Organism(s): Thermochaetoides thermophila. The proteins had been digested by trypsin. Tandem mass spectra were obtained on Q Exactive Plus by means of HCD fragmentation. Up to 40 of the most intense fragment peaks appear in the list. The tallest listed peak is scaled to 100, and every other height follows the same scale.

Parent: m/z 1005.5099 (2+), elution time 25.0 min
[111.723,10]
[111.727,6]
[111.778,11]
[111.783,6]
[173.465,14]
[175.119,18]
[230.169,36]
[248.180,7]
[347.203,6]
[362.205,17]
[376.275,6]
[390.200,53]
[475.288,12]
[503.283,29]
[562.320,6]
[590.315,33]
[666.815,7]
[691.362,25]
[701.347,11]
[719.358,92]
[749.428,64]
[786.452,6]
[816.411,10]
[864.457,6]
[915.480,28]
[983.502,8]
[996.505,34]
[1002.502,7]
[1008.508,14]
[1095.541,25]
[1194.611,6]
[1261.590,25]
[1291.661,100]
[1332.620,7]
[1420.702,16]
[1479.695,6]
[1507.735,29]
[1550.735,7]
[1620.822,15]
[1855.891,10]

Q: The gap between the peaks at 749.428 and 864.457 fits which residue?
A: Gap 115.029: aspartate (D), residue mass 115.027.

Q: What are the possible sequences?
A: [+229.1629]-C[+57.0215]LSEPVSGSDAFALATR
Probability: 99%

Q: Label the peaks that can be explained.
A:
| m/z | ion |
|---|---|
| 175.119 | y1 |
| 230.169 | tag ion |
| 347.203 | y3 |
| 362.205 | a1 |
| 390.200 | b1 |
| 475.288 | a2 |
| 503.283 | b2 |
| 562.320 | a3 |
| 590.315 | b3 |
| 691.362 | a4 |
| 701.347 | b4-H2O |
| 719.358 | b4 |
| 749.428 | y7 |
| 816.411 | b5 |
| 864.457 | y8 |
| 915.480 | b6 |
| 996.505 | prec-H2O(2+) |
| 1002.502 | b7 |
| 1008.508 | y10 |
| 1095.541 | y11 |
| 1194.611 | y12 |
| 1261.590 | b10 |
| 1291.661 | y13 |
| 1332.620 | b11 |
| 1420.702 | y14 |
| 1479.695 | b12 |
| 1507.735 | y15 |
| 1550.735 | b13 |
| 1620.822 | y16 |

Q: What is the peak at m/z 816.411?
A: The identity of the m/z 816.411 peak is b5: the first 5 residues (CLSEP), charge 1+.

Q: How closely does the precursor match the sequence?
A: Expected m/z 1005.5118; deviation -1.9 ppm.

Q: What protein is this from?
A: Short/branched chain specific acyl-CoA dehydrogenase, mitochondrial (CTHT_0037110, G0S7P9, Chaetomium thermophilum), residues 176 to 192.

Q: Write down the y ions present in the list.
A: y1, y3, y7, y8, y10, y11, y12, y13, y14, y15 and y16.